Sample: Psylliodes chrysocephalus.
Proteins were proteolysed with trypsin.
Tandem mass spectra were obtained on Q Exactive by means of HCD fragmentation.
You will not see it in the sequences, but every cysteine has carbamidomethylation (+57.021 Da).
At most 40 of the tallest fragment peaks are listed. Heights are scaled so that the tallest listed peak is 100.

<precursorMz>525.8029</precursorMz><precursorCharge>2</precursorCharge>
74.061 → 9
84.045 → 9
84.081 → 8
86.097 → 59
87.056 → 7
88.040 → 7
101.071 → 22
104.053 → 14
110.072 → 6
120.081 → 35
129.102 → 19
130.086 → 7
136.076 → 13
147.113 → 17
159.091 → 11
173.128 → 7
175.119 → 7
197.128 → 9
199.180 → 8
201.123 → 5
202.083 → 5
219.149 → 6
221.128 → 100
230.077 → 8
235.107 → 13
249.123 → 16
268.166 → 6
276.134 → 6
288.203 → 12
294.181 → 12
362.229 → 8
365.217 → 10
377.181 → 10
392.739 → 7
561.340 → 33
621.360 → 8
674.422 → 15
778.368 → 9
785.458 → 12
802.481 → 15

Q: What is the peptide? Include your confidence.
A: TFQLPVAFK
Reliability: confident

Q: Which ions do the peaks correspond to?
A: a1 = 74.061 | Imm-Q-NH3 = 84.045 | Imm-K-NH3 = 84.081 | Imm-L/I = 86.097 | Imm-Q = 101.071 | Imm-F = 120.081 | y1-H2O = 129.102 | y1-NH3 = 130.086 | y1 = 147.113 | PV internal = 197.128 | a2 = 221.128 | b2 = 249.123 | PVA internal = 268.166 | FQ internal = 276.134 | y2 = 294.181 | y3 = 365.217 | b3 = 377.181 | y5 = 561.340 | y6 = 674.422 | y7-NH3 = 785.458 | y7 = 802.481

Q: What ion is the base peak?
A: Assignment for m/z 221.128: a2, i.e. the first 2 residues (TF), charge 1+, minus CO.

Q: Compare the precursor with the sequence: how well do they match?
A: The error is +0.3 ppm, given a calculated m/z of 525.8028.

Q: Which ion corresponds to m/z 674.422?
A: m/z 674.422 corresponds to y6, i.e. the last 6 residues (LPVAFK), charge 1+.

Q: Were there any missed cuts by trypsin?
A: Zero.